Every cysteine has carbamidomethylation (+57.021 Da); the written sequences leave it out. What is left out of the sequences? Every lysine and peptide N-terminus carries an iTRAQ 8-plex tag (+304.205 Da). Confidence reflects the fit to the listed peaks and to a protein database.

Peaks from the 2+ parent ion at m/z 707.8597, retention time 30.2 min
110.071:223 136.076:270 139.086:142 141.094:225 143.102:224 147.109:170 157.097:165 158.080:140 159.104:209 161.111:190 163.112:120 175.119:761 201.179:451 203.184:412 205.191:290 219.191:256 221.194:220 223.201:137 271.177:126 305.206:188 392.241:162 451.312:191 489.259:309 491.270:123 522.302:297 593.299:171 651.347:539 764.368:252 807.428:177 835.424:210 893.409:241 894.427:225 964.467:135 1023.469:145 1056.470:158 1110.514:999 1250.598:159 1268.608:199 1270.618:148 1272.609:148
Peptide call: SEQDEYALR, 99%
Formula: C53[13C]7H95N16[15N]O22; Calculated mass: 1413.7043 Da; Error: +0.4 ppm; Bond coverage: 6 of 8
Annotated peaks: 136.076: immonium Y | 175.119: y1 | 271.177: y2-NH3 | 392.241: b1 | 522.302: y4 | 651.347: y5 | 764.368: b4 | 893.409: b5 | 894.427: y7 | 1023.469: y8 | 1056.470: b6

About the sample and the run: The sample under study is from Sus scrofa domesticus. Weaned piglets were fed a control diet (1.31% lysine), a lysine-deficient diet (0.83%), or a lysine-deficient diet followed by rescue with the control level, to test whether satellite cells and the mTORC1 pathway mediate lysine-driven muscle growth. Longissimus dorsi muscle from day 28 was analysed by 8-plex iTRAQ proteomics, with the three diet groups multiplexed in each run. Recorded for this sample: run type: fraction series; strain: Duroc x Landrace x Large White crossbred; material: longissimus dorsi skeletal muscle; multiplexed diets: control (1.31% lysine), lysine deficiency (0.83% lysine), lysine rescue, pooled reference; fraction: 8. Protease for the digest: trypsin. Spectra were recorded on Orbitrap Fusion using HCD fragmentation.